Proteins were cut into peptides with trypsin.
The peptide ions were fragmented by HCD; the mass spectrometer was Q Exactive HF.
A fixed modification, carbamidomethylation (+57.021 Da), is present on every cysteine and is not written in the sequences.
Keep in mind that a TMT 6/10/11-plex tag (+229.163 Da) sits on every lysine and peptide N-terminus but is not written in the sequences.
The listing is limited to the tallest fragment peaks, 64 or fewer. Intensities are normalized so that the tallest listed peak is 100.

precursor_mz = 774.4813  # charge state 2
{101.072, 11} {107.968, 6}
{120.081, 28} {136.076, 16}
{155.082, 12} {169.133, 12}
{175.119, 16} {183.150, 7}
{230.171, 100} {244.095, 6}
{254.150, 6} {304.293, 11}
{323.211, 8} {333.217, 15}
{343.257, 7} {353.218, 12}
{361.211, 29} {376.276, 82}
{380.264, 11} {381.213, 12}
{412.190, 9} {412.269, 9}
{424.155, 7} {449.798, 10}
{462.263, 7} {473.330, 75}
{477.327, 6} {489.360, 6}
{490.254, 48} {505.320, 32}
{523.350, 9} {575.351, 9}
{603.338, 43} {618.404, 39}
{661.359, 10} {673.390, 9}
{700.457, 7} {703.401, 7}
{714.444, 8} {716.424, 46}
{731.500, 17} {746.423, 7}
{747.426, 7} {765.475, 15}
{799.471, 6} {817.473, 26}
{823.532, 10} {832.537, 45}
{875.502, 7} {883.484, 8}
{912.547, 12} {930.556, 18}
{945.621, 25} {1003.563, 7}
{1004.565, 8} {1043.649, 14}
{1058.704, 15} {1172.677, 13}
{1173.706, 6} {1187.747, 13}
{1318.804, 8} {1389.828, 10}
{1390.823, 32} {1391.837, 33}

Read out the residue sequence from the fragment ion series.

Precursor: m/z 774.4813; charge: 2+; neutral mass: 1546.948 Da.

y series, read from the C-terminus, beginning at water plus a proton (19.018):
y1 376.276: +357.258 = K(+229.16)
y2 505.320: +129.044 = E
y3 618.404: +113.084 = L/I
y5 832.537: +214.133 = a gap that could be L/I + T
y6 945.621: +113.084 = L/I
y7 1058.704: +113.083 = L/I
y8 1187.747: +129.043 = E
What remains between the final y ion and the whole peptide (MH+)? 360.21 = M with the terminal +229.16

b series, N-terminal residue first, counted from a proton (1.007):
b1 361.211: +360.204 = M with the terminal +229.16
b2 490.254: +129.043 = E
b3 603.338: +113.084 = L/I
b4 716.424: +113.086 = L/I
b5 817.473: +101.049 = T
b6 930.556: +113.083 = L/I
b7 1043.649: +113.093 = L/I
b8 1172.677: +129.028 = E
Delta mass, final b ion to full peptide (MH+ minus water): 357.27 = K(+229.16)

Match = MELITILEK, mass (calc.) = 1546.941 Da. The ladders do not distinguish L from I.

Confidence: 99%
Peak identities:
230.171  tag ion
376.276  y1
490.254  b2
716.424  b4
832.537  y5
603.338  b3
618.404  y3
505.320  y2
361.211  b1
817.473  b5
945.621  y6
930.556  b6
1058.704  y7
765.475  precursor-H2O++
333.217  a1
1043.649  b7
1187.747  y8
1172.677  b8
912.547  b6-H2O
462.263  a2